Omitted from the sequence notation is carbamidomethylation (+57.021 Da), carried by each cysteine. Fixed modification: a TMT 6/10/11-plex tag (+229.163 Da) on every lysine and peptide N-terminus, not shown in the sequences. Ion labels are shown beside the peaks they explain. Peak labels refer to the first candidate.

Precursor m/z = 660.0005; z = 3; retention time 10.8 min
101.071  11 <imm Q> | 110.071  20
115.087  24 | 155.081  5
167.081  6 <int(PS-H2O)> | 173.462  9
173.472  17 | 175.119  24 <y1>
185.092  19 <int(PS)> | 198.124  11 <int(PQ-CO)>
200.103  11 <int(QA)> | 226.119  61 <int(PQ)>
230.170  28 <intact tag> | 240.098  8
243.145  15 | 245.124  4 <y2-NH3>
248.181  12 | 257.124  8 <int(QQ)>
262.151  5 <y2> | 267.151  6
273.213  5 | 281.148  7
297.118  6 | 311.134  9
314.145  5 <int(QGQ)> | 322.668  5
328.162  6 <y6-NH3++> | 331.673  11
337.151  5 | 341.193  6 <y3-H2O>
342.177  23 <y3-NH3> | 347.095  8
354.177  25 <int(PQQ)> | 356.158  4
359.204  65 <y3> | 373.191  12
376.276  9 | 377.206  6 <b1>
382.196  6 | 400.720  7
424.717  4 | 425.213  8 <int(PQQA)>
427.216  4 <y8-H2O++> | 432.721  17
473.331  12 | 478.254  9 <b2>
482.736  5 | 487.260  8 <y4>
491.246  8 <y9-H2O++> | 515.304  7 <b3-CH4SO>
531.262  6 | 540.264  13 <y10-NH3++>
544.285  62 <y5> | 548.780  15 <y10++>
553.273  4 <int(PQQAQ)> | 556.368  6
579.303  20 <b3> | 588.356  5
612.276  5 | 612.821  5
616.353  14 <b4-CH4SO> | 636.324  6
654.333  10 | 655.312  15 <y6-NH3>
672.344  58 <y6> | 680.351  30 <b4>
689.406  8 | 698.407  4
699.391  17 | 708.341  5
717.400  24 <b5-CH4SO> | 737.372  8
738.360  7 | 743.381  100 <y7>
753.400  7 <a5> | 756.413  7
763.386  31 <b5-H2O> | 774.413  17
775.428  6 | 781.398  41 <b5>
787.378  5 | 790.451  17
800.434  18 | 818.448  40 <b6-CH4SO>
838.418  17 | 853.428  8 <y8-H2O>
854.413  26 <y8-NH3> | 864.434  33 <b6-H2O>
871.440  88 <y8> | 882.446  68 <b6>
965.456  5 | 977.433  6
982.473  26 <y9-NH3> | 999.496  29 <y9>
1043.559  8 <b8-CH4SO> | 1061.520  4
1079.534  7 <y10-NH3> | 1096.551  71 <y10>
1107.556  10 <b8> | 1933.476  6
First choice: M[Oxidation]TTTTTPQQAQGQPSR - 99%
Monoisotopic mass: 1976.9788 Da; Precursor mass error: +0.4 ppm; Matched intensity: 73%; Bonds covered: 15 of 15; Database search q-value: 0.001; Protein: Protein farnesyltransferase subunit beta (CTHT_0042280, G0SAH2); Observed mass: 1976.980 Da; Residues whose order the peaks leave open: none

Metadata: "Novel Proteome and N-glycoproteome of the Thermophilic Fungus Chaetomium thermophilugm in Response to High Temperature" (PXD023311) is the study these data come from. The sample was prepared from Thermochaetoides thermophila. The sample: strain: CGMCC 3.17990; material: mycelium; medium: CCM medium; time: 3 days growth; temperature: 30, 50 and 55 °C mixed in one TMT set; fraction: 3. The enzyme used for digestion was trypsin. Spectra were acquired by HCD fragmentation; the instrument was Q Exactive Plus.